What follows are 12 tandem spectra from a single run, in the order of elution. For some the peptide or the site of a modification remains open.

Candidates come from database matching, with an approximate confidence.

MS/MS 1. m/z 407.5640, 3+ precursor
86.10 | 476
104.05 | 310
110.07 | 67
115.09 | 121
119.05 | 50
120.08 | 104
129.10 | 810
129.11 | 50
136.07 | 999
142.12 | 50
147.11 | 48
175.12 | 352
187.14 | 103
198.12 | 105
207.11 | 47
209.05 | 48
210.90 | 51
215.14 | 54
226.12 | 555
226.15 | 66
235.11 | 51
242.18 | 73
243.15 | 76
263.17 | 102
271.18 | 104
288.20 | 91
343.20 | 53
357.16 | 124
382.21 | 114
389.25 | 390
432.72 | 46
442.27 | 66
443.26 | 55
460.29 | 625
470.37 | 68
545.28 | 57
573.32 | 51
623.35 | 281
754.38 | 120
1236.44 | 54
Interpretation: LKPQMYATIR, 98%
Modified residues: none; Calculated monoisotopic mass: 1219.6747 Da; Intensity explained: 73%; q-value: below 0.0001; Measured neutral mass: 1219.670 Da
Interpreted peaks: 86.10 (imm(L/I)) | 104.05 (imm(M)) | 129.11 (imm(R)) | 136.07 (imm(Y)) | 175.12 (y1) | 187.14 (int TI-CO) | 198.12 (int PQ-CO) | 207.11 (int YA-CO) | 215.14 (int TI) | 226.12 (int PQ) | 226.15 (int KP) | 235.11 (int YA) | 242.18 (b2) | 271.18 (y2-NH3) | 288.20 (y2) | 357.16 (int PQM) | 389.25 (y3) | 432.72 (y7-H2O++) | 442.27 (y4-H2O) | 443.26 (y4-NH3) | 460.29 (y4) | 623.35 (y5) | 754.38 (y6)

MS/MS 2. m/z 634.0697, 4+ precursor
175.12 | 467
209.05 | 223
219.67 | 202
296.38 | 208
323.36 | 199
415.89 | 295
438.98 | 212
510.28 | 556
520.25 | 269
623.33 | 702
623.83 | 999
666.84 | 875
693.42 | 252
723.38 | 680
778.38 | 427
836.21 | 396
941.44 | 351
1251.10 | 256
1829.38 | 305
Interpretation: TLHGTGGPGYFLSPEPNDRPHKR, 90%
Modified residues: none; Calculated monoisotopic mass: 2532.2622 Da; Intensity explained: 71%; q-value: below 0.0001; Measured neutral mass: 2532.250 Da
Interpreted peaks: 175.12 (y1) | 415.89 (y10+++) | 510.28 (b5) | 623.33 (y10++) | 623.83 (y10++ isotope) | 666.84 (y11++) | 693.42 (y5) | 723.38 (y12++) | 778.38 (b9) | 941.44 (b10)

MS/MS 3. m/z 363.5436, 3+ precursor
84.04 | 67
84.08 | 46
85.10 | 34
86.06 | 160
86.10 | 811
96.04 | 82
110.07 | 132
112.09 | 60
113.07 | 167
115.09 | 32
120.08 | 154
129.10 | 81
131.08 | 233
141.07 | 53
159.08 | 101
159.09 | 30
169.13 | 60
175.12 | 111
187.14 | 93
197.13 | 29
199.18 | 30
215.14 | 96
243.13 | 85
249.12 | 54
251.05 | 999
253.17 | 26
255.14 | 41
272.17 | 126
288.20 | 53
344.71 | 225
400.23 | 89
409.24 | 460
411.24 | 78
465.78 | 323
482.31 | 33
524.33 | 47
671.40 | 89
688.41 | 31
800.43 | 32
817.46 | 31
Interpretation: GTIEFLRPR, 99%
Modified residues: none; Calculated monoisotopic mass: 1087.6138 Da; Intensity explained: 63%; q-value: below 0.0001; Measured neutral mass: 1087.609 Da
Interpreted peaks: 84.04 (imm(E-H2O)) | 86.10 (imm(L/I)) | 112.09 (imm(R-NH3)) | 120.08 (imm(F)) | 131.08 (a2) | 141.07 (b2-H2O) | 159.08 (b2) | 175.12 (y1) | 187.14 (int TI-CO) | 197.13 (int TI-H2O) | 215.14 (int TI) | 243.13 (int IE) | 255.14 (y2-NH3) | 272.17 (y2) | 344.71 (y5++) | 400.23 (b7-H2O++) | 409.24 (b7++) | 411.24 (y3-NH3) | 465.78 (y7++) | 524.33 (y4-NH3) | 671.40 (y5-NH3) | 800.43 (b7-NH3) | 817.46 (b7)

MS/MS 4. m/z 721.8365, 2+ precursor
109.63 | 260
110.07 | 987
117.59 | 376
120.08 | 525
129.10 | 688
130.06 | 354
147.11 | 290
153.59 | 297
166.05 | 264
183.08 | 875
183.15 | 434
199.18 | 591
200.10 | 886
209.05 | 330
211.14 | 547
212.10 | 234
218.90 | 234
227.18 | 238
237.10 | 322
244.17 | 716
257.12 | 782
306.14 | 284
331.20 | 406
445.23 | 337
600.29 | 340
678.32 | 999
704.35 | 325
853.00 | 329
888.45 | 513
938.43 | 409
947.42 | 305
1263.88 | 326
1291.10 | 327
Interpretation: AQGFTTGFAC(cam)ASPK, 90%
Modified residues: carbamidomethylation on C10; Calculated monoisotopic mass: 1441.6660 Da; Intensity explained: 39%; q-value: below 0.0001; Measured neutral mass: 1441.658 Da
Interpreted peaks: 120.08 (imm(F)) | 129.10 (y1-H2O) | 147.11 (y1) | 183.08 (b2-NH3) | 200.10 (b2) | 244.17 (y2) | 257.12 (b3) | 306.14 (int GFT) | 331.20 (y3) | 938.43 (y9)

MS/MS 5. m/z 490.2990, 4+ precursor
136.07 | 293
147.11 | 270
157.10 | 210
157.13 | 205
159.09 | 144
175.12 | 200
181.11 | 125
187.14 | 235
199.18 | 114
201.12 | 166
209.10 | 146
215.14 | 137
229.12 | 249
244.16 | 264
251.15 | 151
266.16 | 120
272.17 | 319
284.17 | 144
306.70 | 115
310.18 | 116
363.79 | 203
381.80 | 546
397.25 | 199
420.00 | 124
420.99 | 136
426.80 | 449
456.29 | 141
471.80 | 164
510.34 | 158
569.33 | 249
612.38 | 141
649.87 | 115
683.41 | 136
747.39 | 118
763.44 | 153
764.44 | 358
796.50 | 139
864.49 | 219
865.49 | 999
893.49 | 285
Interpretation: VEIKETIRPAPTLILHK, 90%
Modified residues: none; Calculated monoisotopic mass: 1957.1724 Da; Intensity explained: 18%; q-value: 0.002; Measured neutral mass: 1957.167 Da
Interpreted peaks: 147.11 (y1) | 201.12 (a2) | 229.12 (b2) | 266.16 (y2-H2O) | 284.17 (y2) | 397.25 (y3) | 510.34 (y4) | 569.33 (b10++)

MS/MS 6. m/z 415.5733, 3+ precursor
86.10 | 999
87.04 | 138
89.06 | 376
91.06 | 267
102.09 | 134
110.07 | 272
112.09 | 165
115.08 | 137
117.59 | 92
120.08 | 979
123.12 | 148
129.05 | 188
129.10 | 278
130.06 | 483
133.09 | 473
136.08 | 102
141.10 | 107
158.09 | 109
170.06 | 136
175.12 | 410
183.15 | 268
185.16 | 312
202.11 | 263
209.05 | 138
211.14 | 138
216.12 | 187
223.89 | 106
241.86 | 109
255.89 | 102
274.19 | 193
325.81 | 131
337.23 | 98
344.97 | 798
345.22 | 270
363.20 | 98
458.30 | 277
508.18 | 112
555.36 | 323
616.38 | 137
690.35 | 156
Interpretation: GDRLTFPLAVR, 99%
Modified residues: none; Calculated monoisotopic mass: 1243.7037 Da; Intensity explained: 38%; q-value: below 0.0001; Measured neutral mass: 1243.698 Da
Interpreted peaks: 86.10 (imm(L/I)) | 112.09 (imm(R-NH3)) | 120.08 (imm(F)) | 158.09 (y1-NH3) | 175.12 (y1) | 274.19 (y2) | 345.22 (y3) | 458.30 (y4) | 555.36 (y5) | 690.35 (b6)

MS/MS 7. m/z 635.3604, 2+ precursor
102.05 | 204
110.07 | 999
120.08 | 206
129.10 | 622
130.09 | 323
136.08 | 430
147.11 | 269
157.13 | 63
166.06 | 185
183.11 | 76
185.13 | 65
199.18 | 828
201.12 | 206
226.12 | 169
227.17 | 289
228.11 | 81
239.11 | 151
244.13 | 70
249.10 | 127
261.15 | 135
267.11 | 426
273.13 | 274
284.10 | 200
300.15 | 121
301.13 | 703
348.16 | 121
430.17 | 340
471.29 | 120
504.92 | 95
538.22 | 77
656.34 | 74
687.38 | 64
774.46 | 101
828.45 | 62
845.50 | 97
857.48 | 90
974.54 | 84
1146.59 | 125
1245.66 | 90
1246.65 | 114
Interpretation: LADLGLDLAGVGR, 90%
Modified residues: none; Calculated monoisotopic mass: 1268.7089 Da; Intensity explained: 5%; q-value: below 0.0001; Measured neutral mass: 1268.706 Da
Interpreted peaks: 157.13 (a2) | 185.13 (b2) | 300.15 (b3) | 687.38 (y7) | 857.48 (y9)

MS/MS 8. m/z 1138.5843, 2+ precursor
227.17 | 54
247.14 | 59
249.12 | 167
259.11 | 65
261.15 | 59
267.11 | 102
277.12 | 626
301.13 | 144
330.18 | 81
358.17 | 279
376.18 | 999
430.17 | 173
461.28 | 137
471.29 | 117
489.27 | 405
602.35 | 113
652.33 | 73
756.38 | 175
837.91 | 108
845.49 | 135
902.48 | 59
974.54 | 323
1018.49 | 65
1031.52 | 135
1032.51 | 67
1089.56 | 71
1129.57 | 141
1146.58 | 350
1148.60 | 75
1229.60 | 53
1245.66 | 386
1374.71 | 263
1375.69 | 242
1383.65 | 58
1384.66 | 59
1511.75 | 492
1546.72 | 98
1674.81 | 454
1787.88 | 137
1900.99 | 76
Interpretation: EFVLIYHEVGDEAFRPLNK, 99%
Modified residues: none; Calculated monoisotopic mass: 2275.1637 Da; Intensity explained: 87%; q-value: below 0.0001; Measured neutral mass: 2275.154 Da
Interpreted peaks: 227.17 (int LI) | 247.14 (int FV) | 249.12 (a2) | 259.11 (b2-H2O) | 261.15 (y2) | 267.11 (int HE) | 277.12 (b2) | 301.13 (int YH) | 358.17 (b3-H2O) | 376.18 (b3) | 430.17 (int YHE) | 461.28 (a4) | 471.29 (y4) | 489.27 (b4) | 602.35 (b5) | 756.38 (y13++) | 837.91 (y14++) | 845.49 (y7) | 902.48 (b7) | 974.54 (y8) | 1031.52 (b8) | 1089.56 (y9) | 1129.57 (prec-H2O++) | 1146.58 (y10) | 1245.66 (y11) | 1374.71 (y12) | 1511.75 (y13) | 1674.81 (y14) | 1900.99 (y16)

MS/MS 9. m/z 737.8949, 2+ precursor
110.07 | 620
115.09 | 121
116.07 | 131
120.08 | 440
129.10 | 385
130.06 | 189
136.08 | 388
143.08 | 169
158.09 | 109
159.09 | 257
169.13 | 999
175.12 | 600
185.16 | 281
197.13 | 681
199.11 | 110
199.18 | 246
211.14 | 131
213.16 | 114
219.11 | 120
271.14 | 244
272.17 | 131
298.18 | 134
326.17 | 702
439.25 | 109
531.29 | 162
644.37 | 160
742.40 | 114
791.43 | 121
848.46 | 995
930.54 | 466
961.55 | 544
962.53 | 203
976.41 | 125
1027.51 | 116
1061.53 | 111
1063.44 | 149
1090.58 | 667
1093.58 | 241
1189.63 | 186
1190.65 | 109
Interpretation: STPVELGFLQVER, 99%
Modified residues: none; Calculated monoisotopic mass: 1473.7827 Da; Intensity explained: 41%; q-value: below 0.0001; Measured neutral mass: 1473.775 Da
Interpreted peaks: 120.08 (imm(F)) | 158.09 (y1-NH3) | 175.12 (y1) | 298.18 (int TPV) | 326.17 (int PVE) | 439.25 (int PVEL) | 531.29 (y4) | 644.37 (y5) | 791.43 (y6) | 848.46 (y7) | 961.55 (y8) | 1090.58 (y9) | 1189.63 (y10)

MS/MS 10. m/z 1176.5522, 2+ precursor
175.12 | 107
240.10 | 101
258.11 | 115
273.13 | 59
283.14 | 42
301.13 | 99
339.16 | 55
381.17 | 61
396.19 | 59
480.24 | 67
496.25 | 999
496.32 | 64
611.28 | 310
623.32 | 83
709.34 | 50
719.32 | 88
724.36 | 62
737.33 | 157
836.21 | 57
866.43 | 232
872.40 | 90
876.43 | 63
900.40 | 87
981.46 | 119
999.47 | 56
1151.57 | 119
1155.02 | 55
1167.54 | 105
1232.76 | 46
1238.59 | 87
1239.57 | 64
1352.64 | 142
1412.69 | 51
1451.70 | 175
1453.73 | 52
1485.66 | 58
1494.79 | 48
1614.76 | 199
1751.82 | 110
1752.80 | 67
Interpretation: EQVGWHYTNSGIDAALNGTYR, 90%
Modified residues: none; Calculated monoisotopic mass: 2351.0931 Da; Intensity explained: 52%; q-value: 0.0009; Measured neutral mass: 2351.090 Da
Interpreted peaks: 175.12 (y1) | 240.10 (b2-H2O) | 258.11 (b2) | 273.13 (int HY-CO) | 301.13 (int HY) | 339.16 (b3-H2O) | 381.17 (int GWH) | 396.19 (b4-H2O) | 480.24 (int VGWH) | 496.25 (y4) | 709.34 (a6) | 719.32 (b6-H2O) | 737.33 (b6) | 872.40 (a7) | 900.40 (b7) | 999.47 (b19-NH3++) | 1167.54 (prec-H2O++) | 1752.80 (y16)

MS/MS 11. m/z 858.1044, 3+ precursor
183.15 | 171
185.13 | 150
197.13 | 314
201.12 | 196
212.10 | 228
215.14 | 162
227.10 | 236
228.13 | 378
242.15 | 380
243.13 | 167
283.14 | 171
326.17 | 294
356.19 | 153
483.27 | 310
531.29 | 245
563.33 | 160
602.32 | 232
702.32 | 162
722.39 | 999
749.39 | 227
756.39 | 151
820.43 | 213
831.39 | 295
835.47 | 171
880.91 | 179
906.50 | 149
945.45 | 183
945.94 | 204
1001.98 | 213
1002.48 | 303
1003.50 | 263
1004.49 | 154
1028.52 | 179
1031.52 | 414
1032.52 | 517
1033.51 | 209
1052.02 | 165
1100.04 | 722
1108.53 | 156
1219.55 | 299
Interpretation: RLSPAC(cam)TIEVLIPDFEGDEAALR, 60% / IPNQPHRSVPVGNDSSDNVEVRR, 15%
Measured neutral mass: 2571.291 Da
Interpreted peaks, assuming the first: 1028.52 (b9) | 1100.04 (y20-NH3++) | 1108.53 (y20++) | 1219.55 (y11)

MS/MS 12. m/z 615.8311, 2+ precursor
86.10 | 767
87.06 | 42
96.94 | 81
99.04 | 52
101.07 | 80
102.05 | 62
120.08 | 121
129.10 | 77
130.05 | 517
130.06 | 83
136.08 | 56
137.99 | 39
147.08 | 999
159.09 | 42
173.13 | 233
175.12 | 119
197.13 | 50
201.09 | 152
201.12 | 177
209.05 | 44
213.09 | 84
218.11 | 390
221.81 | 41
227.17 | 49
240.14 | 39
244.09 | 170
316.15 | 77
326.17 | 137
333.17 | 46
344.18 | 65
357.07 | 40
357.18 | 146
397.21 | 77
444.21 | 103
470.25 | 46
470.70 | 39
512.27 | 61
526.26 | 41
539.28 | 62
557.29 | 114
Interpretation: SLDQLIETLAQ, 99%
Modified residues: none; Calculated monoisotopic mass: 1229.6503 Da; Intensity explained: 77%; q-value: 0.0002; Measured neutral mass: 1229.648 Da
Interpreted peaks: 86.10 (imm(L/I)) | 101.07 (imm(Q)) | 102.05 (imm(E)) | 130.05 (y1-NH3) | 147.08 (y1) | 173.13 (a2) | 201.09 (y2-NH3) | 201.12 (b2) | 218.11 (y2) | 227.17 (int LI) | 244.09 (int DQ) | 316.15 (b3) | 326.17 (int IET-H2O) | 344.18 (int IET) | 357.18 (int LDQ) | 444.21 (b4) | 470.25 (int LDQL) | 539.28 (b5-H2O) | 557.29 (b5)

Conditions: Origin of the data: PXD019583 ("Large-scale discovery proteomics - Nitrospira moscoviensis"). Organism: Nitrospira moscoviensis. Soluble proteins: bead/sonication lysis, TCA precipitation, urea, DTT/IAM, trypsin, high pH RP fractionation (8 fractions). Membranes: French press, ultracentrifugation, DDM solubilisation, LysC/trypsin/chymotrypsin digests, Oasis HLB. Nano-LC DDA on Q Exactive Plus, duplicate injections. Sample details: run type: fraction series; strain: M-1; genome: NZ_CP011801.1; material: cells; medium: NOB mineral salts medium with nitrite; setting: membrane bioreactor, steady state; extract: soluble protein fraction, high pH reversed-phase fractionated; fraction: high pH fraction 6. Enzyme: trypsin.